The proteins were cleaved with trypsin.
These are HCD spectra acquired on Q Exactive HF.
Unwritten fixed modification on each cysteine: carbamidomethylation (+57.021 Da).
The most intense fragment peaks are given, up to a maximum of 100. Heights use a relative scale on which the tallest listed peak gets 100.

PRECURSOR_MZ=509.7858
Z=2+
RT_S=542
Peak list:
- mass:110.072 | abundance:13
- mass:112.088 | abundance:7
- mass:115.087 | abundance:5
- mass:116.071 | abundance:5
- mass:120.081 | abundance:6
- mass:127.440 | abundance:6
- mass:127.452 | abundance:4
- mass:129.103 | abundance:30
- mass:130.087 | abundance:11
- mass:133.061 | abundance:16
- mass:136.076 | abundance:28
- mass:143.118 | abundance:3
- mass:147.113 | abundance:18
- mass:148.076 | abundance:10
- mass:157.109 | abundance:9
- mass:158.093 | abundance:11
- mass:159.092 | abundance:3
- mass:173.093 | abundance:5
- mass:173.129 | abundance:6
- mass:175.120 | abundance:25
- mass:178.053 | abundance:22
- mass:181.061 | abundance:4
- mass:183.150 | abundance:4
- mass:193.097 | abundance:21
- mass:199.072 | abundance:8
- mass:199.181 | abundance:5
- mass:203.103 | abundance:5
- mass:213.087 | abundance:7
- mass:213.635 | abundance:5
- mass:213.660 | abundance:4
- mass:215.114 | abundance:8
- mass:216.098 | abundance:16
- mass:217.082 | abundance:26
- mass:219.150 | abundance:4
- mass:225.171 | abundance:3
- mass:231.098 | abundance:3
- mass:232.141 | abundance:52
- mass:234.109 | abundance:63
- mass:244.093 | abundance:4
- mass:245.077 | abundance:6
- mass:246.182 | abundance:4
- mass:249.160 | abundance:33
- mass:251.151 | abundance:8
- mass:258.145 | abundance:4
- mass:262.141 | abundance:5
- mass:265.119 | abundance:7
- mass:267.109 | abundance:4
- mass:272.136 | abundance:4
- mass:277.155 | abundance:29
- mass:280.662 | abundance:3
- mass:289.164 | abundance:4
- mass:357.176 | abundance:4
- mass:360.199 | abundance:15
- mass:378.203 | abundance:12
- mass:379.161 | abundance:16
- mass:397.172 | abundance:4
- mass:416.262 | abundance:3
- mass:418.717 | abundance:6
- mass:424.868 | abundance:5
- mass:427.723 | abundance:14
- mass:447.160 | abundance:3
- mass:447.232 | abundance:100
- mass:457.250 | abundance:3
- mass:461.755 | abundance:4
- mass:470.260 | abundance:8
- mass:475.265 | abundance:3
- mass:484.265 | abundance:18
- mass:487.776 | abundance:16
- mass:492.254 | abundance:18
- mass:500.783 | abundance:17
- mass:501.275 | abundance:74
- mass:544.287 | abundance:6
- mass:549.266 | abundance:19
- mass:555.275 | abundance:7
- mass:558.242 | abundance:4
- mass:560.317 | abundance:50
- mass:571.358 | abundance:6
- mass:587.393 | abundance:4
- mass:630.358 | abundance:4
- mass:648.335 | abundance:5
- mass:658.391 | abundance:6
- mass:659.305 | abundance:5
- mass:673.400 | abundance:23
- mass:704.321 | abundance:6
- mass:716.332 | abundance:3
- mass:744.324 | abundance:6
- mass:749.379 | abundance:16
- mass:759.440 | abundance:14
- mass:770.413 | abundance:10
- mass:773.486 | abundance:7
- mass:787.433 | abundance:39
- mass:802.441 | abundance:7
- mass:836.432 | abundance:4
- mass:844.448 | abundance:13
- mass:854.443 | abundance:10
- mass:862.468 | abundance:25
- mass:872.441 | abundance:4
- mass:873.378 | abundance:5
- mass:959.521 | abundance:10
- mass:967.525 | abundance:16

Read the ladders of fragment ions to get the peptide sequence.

The precursor is at m/z 509.7858, its charge is 2+, and its neutral mass is 1017.557 Da.

From the C-terminus, the y series, with water plus one proton (19.018) as its origin:
y1 175.120: +156.102 = R
y2 232.141: +57.021 = G
y? 549.266: +317.125 = a gap (could be M + W, in either order)
y? 648.335: +99.069 = V
y? 749.379: +101.044 = T
y? 862.468: +113.089 = L/I
Whole peptide (MH+) minus the last y ion: 156.10 = R

We read the b series from the N-terminus, starting from a proton (1.007):
b? 571.358: +570.351 = a stretch of undetermined residues
b? 658.391: +87.033 = S
b? 787.433: +129.042 = E
b? 844.448: +57.015 = G
MH+ minus water minus the last b ion: 156.11 = R

Joining the ladders at b 571.358 and y 549.266: 101.05 = T

The matched sequence, RLTVTSEGR, has a theoretical mass of 1017.557 Da. The masses do not tell L from I, so that choice is not read from the ladders.

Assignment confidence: firm
Interpreted peaks: 112.088 (immonium R-17) | 157.109 (y1-18) | 158.093 (y1-17) | 175.120 (y1) | 215.114 (y2-17) | 216.098 (y4-17^2) | 232.141 (y2) | 500.783 (parent-18^2) | 501.275 (parent-17^2) | 549.266 (y5) | 571.358 (b5) | 648.335 (y6) | 658.391 (b6) | 749.379 (y7) | 759.440 (a7) | 770.413 (b7-17) | 787.433 (b7) | 844.448 (b8) | 862.468 (y8)